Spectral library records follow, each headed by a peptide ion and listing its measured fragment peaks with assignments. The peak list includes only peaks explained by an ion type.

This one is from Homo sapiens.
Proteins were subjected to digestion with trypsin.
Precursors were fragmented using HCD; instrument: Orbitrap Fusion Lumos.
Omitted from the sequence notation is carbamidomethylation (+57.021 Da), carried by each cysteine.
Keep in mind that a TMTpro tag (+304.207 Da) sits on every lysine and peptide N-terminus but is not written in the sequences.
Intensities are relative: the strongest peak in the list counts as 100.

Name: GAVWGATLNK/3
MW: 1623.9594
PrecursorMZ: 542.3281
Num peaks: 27
159.092 44 imm(W)
173.092 3 int(AT)
187.144 20 int(TL-CO)
212.103 11 int(GAT-H2O)
215.139 2 int(TL)
230.113 5 int(GAT)
244.108 5 int(WG)
305.214 15 whole tag
362.236 6 b1
405.278 5 a2
433.273 46 b2
451.320 45 y1
504.347 12 a3
532.341 100 b3
547.352 3 y2-H2O
548.336 12 y2-NH3
565.363 92 y2
661.422 3 y3-NH3
678.446 20 y3
690.425 7 a4
718.420 25 b4
775.441 37 b5
779.494 9 y4
818.484 4 a6
846.478 16 b6
929.514 17 b7-H2O
947.525 6 b7
Match confidence: secure